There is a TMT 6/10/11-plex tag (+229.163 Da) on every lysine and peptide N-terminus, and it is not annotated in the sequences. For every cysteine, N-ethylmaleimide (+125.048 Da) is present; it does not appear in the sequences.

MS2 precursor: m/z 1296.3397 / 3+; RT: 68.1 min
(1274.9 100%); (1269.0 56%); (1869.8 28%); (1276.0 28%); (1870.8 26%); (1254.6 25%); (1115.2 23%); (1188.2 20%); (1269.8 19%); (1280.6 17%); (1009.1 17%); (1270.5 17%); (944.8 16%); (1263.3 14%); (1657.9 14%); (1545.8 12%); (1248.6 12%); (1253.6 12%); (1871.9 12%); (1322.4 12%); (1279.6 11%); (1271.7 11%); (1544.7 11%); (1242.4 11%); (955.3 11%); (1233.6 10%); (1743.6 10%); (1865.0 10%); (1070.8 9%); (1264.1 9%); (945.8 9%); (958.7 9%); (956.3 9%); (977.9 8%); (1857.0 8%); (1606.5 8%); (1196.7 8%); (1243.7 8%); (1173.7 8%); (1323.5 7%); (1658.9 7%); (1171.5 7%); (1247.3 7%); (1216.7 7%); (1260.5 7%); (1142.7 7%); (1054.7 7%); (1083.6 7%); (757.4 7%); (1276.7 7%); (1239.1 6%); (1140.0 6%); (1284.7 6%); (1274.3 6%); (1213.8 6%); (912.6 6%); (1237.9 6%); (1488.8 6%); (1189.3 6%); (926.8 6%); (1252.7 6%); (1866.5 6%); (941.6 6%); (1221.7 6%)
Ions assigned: [(1274.9, "b8"), (1869.8, "y18"), (1276.0, "b8 13C"), (1870.8, "y18 13C"), (1115.2, "b16²⁺"), (1009.1, "b14²⁺"), (1657.9, "y16"), (1545.8, "y15 13C"), (1544.7, "y15"), (1743.6, "b29²⁺"), (958.7, "b13²⁺"), (1658.9, "y16 13C"), (1171.5, "b17²⁺"), (1142.7, "b7-NH3"), (1054.7, "y20²⁺"), (1284.7, "y12-H2O"), (941.6, "b5")]
Peptide: KAVLASMDNENM[+15.9949]HTPDIGGQGTTSQAIQDIIR isolated at M+1 - more likely than not
Observed mass: 3885.997 Da (M+1 peak)

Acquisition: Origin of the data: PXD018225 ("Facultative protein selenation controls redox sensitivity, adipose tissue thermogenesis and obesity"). Sample organism: Mus musculus. Proteolysis was carried out with trypsin. Tandem mass spectra were obtained on LTQ Orbitrap Velos by means of CID fragmentation. Fragments were measured at unit resolution, so match them within 0.5 m/z.